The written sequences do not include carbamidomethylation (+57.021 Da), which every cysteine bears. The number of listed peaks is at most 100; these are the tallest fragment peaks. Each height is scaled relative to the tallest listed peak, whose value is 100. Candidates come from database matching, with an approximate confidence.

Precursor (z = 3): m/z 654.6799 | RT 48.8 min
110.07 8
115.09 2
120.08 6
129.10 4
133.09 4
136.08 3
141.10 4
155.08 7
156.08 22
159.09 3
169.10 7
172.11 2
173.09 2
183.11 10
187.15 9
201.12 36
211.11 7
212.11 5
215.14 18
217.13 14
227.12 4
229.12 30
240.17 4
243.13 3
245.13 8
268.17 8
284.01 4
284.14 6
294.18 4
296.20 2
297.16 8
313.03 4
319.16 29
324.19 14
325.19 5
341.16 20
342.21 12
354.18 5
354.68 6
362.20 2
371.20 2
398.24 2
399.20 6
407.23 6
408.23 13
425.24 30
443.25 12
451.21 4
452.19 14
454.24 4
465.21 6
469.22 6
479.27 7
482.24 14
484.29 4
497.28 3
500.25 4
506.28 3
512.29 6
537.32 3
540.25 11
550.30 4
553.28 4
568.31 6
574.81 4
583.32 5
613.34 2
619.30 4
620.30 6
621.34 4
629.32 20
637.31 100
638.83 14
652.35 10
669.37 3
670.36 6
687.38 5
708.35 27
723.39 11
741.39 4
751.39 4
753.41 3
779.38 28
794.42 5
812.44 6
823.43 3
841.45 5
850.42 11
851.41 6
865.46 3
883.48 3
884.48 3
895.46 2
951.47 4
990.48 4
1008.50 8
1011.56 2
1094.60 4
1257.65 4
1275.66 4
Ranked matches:
1) EVLTPFPGLGTAAAPAQGGAH - 99%
Monoisotopic mass: 1961.0007 Da
Precursor error: +8.8 ppm
Matched intensity: 73%
Backbone bonds with an ion: 17 of 20
Protein's organism: Homo sapiens
Measured neutral mass: 1961.018 Da
Order not fixed by the main ion series: E1-V2, P5-F6, P7-G8
Ion assignments: imm. H (110.07) | imm. F (120.08) | AP-CO internal (141.10) | PG internal (155.08) | y1 (156.08) | AP internal (169.10) | TA internal (173.09) | LT-CO internal (187.15) | a2 (201.12) | b2-H2O (211.11) | LT internal (215.14) | PF-CO internal (217.13) | y2 (227.12) | b2 (229.12) | PF internal (245.13) | PGL internal (268.17) | y3 (284.14) | PAQ internal (297.16) | y7²⁺ (319.16) | b3-H2O (324.19) | PGLG internal (325.19) | y4 (341.16) | b3 (342.21) | PAQG internal (354.18) | y8²⁺ (354.68) | PFPG internal (399.20) | b4-H2O (425.24) | b4 (443.25) | y5-NH3 (452.19) | y5 (469.22) | PAQGGA internal (482.24) | PGLGTA internal (497.28) | PFPGL internal (512.29) | y6 (540.25) | y15-H2O²⁺ (629.32) | y7 (637.31) | b6-H2O (669.37) | b6 (687.38) | y8 (708.35) | y17-H2O²⁺ (751.39) | y9 (779.38) | b8 (841.45) | y10 (850.42) | y11 (951.47) | y12-H2O (990.48) | y12 (1008.50) | b10 (1011.56) | b11-H2O (1094.60) | y15-H2O (1257.65) | y15 (1275.66)

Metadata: Taxon: Homo sapiens. Fragmentation | HCD.